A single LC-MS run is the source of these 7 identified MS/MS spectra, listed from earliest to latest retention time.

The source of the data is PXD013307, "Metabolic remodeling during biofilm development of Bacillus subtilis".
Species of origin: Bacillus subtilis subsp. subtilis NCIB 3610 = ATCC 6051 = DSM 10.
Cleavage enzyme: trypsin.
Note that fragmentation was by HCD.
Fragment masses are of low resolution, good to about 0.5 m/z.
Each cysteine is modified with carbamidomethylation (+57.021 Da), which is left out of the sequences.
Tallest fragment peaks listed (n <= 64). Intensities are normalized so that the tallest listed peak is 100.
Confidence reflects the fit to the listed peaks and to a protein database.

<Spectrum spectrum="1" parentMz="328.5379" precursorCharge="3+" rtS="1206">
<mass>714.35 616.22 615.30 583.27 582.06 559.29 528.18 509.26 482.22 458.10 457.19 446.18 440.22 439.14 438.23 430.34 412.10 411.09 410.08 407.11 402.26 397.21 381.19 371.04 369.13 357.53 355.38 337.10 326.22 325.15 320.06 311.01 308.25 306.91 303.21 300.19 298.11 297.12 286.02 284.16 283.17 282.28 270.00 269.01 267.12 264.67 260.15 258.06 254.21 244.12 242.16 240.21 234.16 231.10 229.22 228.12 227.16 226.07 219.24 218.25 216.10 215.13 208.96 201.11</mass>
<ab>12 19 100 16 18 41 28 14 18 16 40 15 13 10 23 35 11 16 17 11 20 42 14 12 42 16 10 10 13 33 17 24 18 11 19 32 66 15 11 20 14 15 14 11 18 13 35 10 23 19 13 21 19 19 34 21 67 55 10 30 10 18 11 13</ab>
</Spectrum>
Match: AVVVSAPGKR
Estimated confidence: 99%
Elemental formula: C43H78N14O12
Intensity explained: 24%
Order not shown by the fragments: A1-V2, P7-G8, K9-R10
Fragment assignments:
m/z 242.16: a3
m/z 270.00: b3
m/z 303.21: y2
m/z 308.25: y6^2
m/z 357.53: y7^2
m/z 369.13: b4
m/z 407.11: y8^2
m/z 457.19: y4
m/z 458.10: y4 isotope
m/z 528.18: y5
m/z 615.30: y6
m/z 616.22: y6 isotope
m/z 714.35: y7

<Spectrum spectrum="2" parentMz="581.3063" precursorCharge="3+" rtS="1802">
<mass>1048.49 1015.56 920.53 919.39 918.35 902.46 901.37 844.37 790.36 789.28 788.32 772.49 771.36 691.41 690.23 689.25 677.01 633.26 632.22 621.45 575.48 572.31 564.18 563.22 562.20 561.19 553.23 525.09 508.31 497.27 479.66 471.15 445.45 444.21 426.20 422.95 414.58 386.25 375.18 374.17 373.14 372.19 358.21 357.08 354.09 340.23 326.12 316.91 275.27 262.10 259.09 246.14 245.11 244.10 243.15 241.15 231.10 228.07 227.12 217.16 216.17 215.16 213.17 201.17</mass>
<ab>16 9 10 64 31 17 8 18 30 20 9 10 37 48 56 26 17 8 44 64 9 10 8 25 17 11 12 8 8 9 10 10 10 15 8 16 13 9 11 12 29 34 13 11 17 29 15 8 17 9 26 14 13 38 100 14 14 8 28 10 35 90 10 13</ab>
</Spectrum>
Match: EEIEPEIMPVKGDKK
Estimated confidence: 99%
Elemental formula: C76H128N18O26S
Intensity explained: 19%
Organism: Bacillus subtilis
Order not shown by the fragments: P5-E6, P9-D13
Fragment assignments:
m/z 231.10: a2
m/z 259.09: b2
m/z 275.27: y2
m/z 372.19: b3
m/z 386.25: y7^2
m/z 508.31: y9^2
m/z 621.45: y11^2
m/z 677.01: b12^2 or y12-H2O^2
m/z 771.36: y7
m/z 772.49: y7 isotope
m/z 902.46: y8
m/z 1015.56: y9

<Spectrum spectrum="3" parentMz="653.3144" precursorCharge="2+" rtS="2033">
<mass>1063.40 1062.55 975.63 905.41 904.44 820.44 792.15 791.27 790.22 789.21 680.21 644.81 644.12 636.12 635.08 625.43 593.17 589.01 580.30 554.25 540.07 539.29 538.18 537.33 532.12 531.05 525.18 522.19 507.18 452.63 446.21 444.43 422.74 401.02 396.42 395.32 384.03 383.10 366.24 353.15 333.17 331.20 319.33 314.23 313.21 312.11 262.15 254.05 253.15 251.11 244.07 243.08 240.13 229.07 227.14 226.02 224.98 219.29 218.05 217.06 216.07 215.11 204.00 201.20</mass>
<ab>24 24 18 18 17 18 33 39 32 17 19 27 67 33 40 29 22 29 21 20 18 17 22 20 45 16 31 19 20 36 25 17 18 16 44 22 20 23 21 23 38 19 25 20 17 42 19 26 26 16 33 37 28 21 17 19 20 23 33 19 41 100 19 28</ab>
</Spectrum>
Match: (pyro)-QQNNGTSFLASR
Estimated confidence: 99%
Elemental formula: C54H84N18O20
Intensity explained: 17%
Organism: Bacillus subtilis
Order not shown by the fragments: Q1-Q2, N3-G5, S11-R12
Fragment assignments:
m/z 240.13: b2
m/z 262.15: y2
m/z 333.17: y3
m/z 446.21: y4
m/z 507.18: b5-H2O
m/z 525.18: b5
m/z 593.17: y5
m/z 644.12: prec-H2O^2
m/z 680.21: y6
m/z 820.44: y8-H2O

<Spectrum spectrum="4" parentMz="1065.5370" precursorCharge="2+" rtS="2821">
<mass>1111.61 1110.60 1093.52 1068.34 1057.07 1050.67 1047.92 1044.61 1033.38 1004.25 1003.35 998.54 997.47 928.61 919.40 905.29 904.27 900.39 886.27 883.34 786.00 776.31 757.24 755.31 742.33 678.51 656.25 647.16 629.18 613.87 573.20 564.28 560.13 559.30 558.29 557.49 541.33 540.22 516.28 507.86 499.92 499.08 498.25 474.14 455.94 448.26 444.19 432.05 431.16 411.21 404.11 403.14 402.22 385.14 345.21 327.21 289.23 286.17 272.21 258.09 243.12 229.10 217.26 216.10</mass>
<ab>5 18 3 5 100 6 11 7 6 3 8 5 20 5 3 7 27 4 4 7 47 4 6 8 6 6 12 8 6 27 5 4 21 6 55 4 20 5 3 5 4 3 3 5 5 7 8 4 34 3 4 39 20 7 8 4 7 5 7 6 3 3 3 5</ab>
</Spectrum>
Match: (pyro)-QYGVESQEVLNQVDRLNR
Estimated confidence: 99%
Elemental formula: C90H144N28O32
Intensity explained: 64%
Organism: Bacillus subtilis
Order not shown by the fragments: Q1-V4, Q7-E8, L10-N11, Q12-D14, N17-R18
Fragment assignments:
m/z 258.09: b2-NH3
m/z 289.23: y2
m/z 385.14: y3-NH3
m/z 402.22: y3
m/z 403.14: a4
m/z 431.16: b4
m/z 432.05: b4 isotope
m/z 540.22: y4-H2O
m/z 541.33: y4-NH3
m/z 558.29: y4
m/z 559.30: y4 isotope
m/z 560.13: b5
m/z 564.28: y9^2
m/z 613.87: y10^2
m/z 629.18: b6-H2O
m/z 647.16: b6
m/z 656.25: y5-NH3
m/z 742.33: y12^2
m/z 755.31: y6-NH3
m/z 757.24: b7-H2O
m/z 786.00: y13^2
m/z 883.34: y7-NH3
m/z 886.27: b8-H2O
m/z 900.39: y7
m/z 904.27: b8
m/z 905.29: b8 isotope
m/z 997.47: y8-NH3
m/z 998.54: y8-NH3 isotope
m/z 1003.35: b9
m/z 1004.25: b9 isotope
m/z 1110.60: y9-NH3
m/z 1111.61: y9-NH3 isotope

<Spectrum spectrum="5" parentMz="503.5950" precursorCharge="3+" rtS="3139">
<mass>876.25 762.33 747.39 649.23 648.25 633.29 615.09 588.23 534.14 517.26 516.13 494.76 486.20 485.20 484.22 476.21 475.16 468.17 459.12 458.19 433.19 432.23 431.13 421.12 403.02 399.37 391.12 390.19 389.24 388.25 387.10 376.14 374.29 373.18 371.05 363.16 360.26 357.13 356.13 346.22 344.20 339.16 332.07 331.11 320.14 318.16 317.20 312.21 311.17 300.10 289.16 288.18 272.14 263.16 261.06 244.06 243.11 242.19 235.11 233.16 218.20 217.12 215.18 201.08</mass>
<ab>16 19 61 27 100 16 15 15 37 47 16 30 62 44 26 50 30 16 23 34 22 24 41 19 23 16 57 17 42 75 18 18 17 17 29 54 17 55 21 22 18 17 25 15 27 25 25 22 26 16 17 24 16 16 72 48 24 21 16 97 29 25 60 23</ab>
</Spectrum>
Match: LTGFDVEVMEAVAK
Estimated confidence: 99%
Elemental formula: C67H109N15O22S
Intensity explained: 32%
Organism: Bacillus subtilis
Order not shown by the fragments: L1-T2, F4-D5, A13-K14
Fragment assignments:
m/z 215.18: b2
m/z 218.20: y2
m/z 244.06: a3
m/z 272.14: b3
m/z 317.20: y3
m/z 374.29: y7^2
m/z 388.25: y4
m/z 431.13: b8^2
m/z 517.26: y5
m/z 534.14: b5
m/z 633.29: b6
m/z 648.25: y6
m/z 649.23: y6 isotope
m/z 747.39: y7
m/z 762.33: b7
m/z 876.25: y8

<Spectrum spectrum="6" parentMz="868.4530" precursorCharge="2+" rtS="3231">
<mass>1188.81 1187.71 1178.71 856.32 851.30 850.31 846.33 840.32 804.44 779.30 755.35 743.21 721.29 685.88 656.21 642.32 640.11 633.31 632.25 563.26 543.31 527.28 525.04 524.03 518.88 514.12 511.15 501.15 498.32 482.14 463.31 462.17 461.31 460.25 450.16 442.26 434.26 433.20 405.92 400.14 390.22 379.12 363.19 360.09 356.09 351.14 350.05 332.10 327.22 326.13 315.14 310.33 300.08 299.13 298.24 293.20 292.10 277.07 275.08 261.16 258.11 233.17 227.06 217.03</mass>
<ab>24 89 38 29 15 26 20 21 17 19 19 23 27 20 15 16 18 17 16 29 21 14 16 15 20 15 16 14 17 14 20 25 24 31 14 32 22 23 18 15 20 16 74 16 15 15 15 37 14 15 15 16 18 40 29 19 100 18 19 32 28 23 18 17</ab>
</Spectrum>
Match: M(ox)LAMLENAGLITLDSK
Estimated confidence: 90%
Elemental formula: C74H130N18O25S2
Intensity explained: 12%
Organism: Bacillus subtilis
Order not shown by the fragments: M1-L2, M4-A8, G9-I11, L13-K16
Fragment assignments:
m/z 217.03: y2-NH3
m/z 233.17: a2
m/z 261.16: b2
m/z 332.10: b3
m/z 462.17: y4
m/z 563.26: y5
m/z 846.33: y8

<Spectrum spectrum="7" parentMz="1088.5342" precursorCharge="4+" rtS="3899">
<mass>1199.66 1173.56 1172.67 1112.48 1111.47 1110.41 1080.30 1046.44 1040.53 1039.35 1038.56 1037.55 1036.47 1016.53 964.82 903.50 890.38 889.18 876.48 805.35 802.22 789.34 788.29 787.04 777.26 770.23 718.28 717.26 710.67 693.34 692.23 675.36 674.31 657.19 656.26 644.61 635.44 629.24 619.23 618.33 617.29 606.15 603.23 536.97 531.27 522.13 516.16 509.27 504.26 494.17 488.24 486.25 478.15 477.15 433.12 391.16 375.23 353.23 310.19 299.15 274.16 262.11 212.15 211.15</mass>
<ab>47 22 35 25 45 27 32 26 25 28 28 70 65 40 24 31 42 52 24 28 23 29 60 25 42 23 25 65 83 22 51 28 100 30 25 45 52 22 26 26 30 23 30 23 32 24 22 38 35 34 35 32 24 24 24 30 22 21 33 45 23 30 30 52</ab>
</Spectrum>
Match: DGAYLHITSNNTIFGTQWQEFPNSPIPLVADM(ox)SSDILSR
Estimated confidence: 90%
Elemental formula: C193H292N50O63S
Intensity explained: 17%
Organism: Bacillus subtilis
Order not shown by the fragments: D1-H6, T8-N10, N11-T12, I13-F21, P22-V29, D31-M32, S38-R39
Fragment assignments:
m/z 262.11: y2
m/z 375.23: y3
m/z 488.24: y4
m/z 536.97: b10^2
m/z 603.23: y5
m/z 629.24: a6
m/z 644.61: b12^2
m/z 657.19: b6
m/z 770.23: b7
m/z 777.26: y7
m/z 964.82: y18^2
m/z 1039.35: y9
m/z 1110.41: y10